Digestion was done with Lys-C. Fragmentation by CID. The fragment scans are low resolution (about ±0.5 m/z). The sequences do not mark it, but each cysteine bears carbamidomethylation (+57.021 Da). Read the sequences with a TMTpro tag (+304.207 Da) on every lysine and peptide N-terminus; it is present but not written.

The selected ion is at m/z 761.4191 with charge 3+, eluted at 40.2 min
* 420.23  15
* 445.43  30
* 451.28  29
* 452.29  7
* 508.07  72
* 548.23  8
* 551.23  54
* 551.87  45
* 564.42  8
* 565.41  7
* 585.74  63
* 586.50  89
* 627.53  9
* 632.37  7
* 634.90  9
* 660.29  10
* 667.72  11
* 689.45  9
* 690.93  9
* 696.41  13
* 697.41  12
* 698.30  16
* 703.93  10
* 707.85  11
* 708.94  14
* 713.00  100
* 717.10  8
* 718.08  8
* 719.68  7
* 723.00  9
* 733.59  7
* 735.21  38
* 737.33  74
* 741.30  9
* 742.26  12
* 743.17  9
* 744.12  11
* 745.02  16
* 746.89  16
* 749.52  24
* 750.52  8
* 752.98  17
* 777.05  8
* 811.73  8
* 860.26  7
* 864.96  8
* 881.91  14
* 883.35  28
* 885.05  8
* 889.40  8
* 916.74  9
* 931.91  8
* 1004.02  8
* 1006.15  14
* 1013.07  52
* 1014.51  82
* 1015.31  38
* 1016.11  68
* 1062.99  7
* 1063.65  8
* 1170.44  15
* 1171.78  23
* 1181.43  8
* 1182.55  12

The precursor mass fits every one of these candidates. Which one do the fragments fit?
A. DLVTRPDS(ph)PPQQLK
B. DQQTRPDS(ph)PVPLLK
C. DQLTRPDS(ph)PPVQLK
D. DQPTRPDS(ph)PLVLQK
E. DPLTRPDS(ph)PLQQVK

A, that is, DLVTRPDS(ph)PPQQLK. Matches (b and y ions) = 16 for A, 9 for B, 12 for C, 8 for D and 6 for E.

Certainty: 99%
Matched peaks: b1 (420.23), b5²⁺ (445.43), y1 (451.28), y1 M+1 (452.29), y6²⁺ (508.07), b7²⁺ or y11³⁺ (551.23), y2 (564.42), b8-H3PO4²⁺ (585.74), b3 (632.37), b8²⁺ (634.90), b10-H2O²⁺ (723.00), b4 (733.59), b11-H3PO4²⁺ (746.89), y11-H3PO4²⁺ (777.05), b12²⁺ (860.26), b5 (889.40), b13²⁺ (916.74), y13²⁺ (931.91), y6 (1014.51), y7 (1181.43)